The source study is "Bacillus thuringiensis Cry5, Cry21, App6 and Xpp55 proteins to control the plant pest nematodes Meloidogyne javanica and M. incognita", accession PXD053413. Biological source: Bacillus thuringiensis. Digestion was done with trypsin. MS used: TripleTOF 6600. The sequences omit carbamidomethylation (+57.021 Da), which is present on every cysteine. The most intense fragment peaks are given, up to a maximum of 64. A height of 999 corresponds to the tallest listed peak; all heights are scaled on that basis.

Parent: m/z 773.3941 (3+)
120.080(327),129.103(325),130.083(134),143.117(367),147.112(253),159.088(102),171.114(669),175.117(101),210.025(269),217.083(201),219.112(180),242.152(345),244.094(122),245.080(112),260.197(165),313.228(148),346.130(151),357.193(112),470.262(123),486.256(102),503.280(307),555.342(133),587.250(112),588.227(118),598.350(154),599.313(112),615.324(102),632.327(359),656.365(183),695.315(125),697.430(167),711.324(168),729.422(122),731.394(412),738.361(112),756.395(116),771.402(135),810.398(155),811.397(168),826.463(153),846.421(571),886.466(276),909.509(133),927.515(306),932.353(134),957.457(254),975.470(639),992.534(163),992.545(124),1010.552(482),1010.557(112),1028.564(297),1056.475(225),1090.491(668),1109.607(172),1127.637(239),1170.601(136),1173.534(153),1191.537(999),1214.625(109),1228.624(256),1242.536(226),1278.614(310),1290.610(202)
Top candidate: GLAVEKVETTVTDEDVENELK - firm
PTMs: none | Molecular formula: C98H164N24O40 | Calculated mass: 2317.1537 Da | Mass error: +2.9 ppm | Intensity explained: 63% | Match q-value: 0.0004 | Order taken from the database: G1-L2, V4-E5, N18-E19
Ions assigned:
120.080(327) (unassigned),129.103(325) (y1-H2O),130.083(134) (unassigned),143.117(367) (a2),147.112(253) (y1),159.088(102) (unassigned),171.114(669) (b2),175.117(101) (unassigned),210.025(269) (unassigned),217.083(201) (int. TD),219.112(180) (unassigned),242.152(345) (b3),244.094(122) (int. EN),245.080(112) (unassigned),260.197(165) (y2),313.228(148) (unassigned),346.130(151) (unassigned),357.193(112) (y6-H2O^2),470.262(123) (b5),486.256(102) (y4-NH3),503.280(307) (y4),555.342(133) (unassigned),587.250(112) (unassigned),588.227(118) (unassigned),598.350(154) (b6),599.313(112) (unassigned),615.324(102) (unassigned),632.327(359) (y5),656.365(183) (unassigned),695.315(125) (unassigned),697.430(167) (b7),711.324(168) (unassigned),729.422(122) (unassigned),731.394(412) (y6),738.361(112) (unassigned),756.395(116) (unassigned),771.402(135) (unassigned),810.398(155) (unassigned),811.397(168) (unassigned),826.463(153) (b8),846.421(571) (y7),886.466(276) (unassigned),909.509(133) (b9-H2O),927.515(306) (b9),932.353(134) (unassigned),957.457(254) (y8-H2O),975.470(639) (y8),992.534(163) (unassigned),992.545(124) (unassigned),1010.552(482) (b10-H2O),1010.557(112) (unassigned),1028.564(297) (b10),1056.475(225) (unassigned),1090.491(668) (y9),1109.607(172) (b11-H2O),1127.637(239) (b11),1170.601(136) (unassigned),1173.534(153) (y10-H2O),1191.537(999) (y10),1214.625(109) (unassigned),1228.624(256) (unassigned),1242.536(226) (unassigned),1278.614(310) (unassigned),1290.610(202) (y11)